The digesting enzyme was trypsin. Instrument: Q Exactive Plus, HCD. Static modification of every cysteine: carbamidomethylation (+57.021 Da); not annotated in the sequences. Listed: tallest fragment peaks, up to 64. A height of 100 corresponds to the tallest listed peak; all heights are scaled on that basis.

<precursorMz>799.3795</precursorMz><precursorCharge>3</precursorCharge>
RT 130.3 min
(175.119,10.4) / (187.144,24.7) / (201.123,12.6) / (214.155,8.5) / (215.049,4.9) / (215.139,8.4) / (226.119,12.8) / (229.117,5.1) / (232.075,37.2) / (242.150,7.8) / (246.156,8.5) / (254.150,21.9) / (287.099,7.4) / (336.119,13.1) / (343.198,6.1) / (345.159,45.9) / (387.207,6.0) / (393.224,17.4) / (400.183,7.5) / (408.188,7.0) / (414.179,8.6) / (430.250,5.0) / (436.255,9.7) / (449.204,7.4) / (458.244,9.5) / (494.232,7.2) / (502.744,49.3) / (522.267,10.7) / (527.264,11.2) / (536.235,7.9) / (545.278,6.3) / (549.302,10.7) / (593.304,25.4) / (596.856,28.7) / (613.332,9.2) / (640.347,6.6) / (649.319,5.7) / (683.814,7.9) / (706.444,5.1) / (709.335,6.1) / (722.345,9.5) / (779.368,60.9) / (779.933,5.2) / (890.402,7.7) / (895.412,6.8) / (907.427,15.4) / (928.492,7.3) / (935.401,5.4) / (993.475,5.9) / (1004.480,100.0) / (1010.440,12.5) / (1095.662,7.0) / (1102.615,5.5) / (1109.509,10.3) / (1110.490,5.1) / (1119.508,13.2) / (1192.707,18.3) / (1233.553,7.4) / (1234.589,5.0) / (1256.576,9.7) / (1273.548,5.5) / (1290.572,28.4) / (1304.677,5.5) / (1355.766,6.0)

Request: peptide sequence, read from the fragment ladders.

The uncharged mass of the precursor at m/z 799.3795 (3+) is 2395.117 Da.

y series | from C-terminus | start H2O + H+ (19.018):
y1 175.119: +156.101 = R
y2 246.156: +71.037 = A
y3 393.224: +147.068 = F
y4 522.267: +129.043 = E
y5 593.304: +71.037 = A
y6 722.345: +129.041 = E
y7 779.368: +57.023 = G
y8 907.427: +128.059 = Q
y9 1004.480: +97.053 = P
y10 1119.508: +115.028 = D
y11 1233.553: +114.045 = N
y12 1290.572: +57.019 = G
The gap from the last y ion to the whole peptide (MH+) is 1105.55, which corresponds to an unresolved gap

b series (read from the N-terminus; start 1.007, a proton):
b2 232.075: +231.068 = a gap consistent with A + C(+57.02)
b3 345.159: +113.084 = L/I
b4 458.244: +113.085 = L/I
b5 545.278: +87.034 = S
b? 993.475: +448.197 = an unresolved gap

Between the cleavages of b 993.475 and y 1290.572, by the precursor mass: 113.08 = L/I

Sequence with mass gaps: {231.068}LLS{448.197}LGNDPQGEAEFAR. I and L are not distinguished.

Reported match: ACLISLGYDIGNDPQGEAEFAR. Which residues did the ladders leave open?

AC[Carbamidomethyl] weighs 231.068, for the gap of 231.068.
LGYD weighs 448.196, for the gap of 448.197.
Peptide mass: 2395.111 Da (calculated).

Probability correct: 99%
Marked peaks: 175.12 [y1] | 201.12 [IS internal] | 226.12 [PQ internal] | 229.12 [DI internal] | 232.08 [b2] | 246.16 [y2] | 287.10 [GND internal] | 336.12 [GYD internal] | 345.16 [b3] | 387.21 [CLI internal] | 393.22 [y3] | 400.18 [DIGN internal] | 430.25 [a4] | 449.20 [LGYD internal] | 458.24 [b4] | 494.23 [y9-NH3(2+)] | 502.74 [y9(2+)] | 522.27 [y4] | 527.26 [b5-H2O] | 545.28 [b5] | 593.30 [y5] | 640.35 [b6-H2O] | 722.35 [y6] | 779.37 [y7] | 890.40 [y8-NH3] | 907.43 [y8] | 993.48 [b9] | 1004.48 [y9] | 1119.51 [y10] | 1233.55 [y11] | 1273.55 [y12-NH3] | 1290.57 [y12]
Likely co-fragmented peptide: TIQFVDWCPTGFK (2+), giving 215.14 [b2] | 343.20 [b3] | 549.30 [y5] | 709.34 [y6] | 895.41 [y7] | 1010.44 [y8] | 1109.51 [y9] | 1256.58 [y10]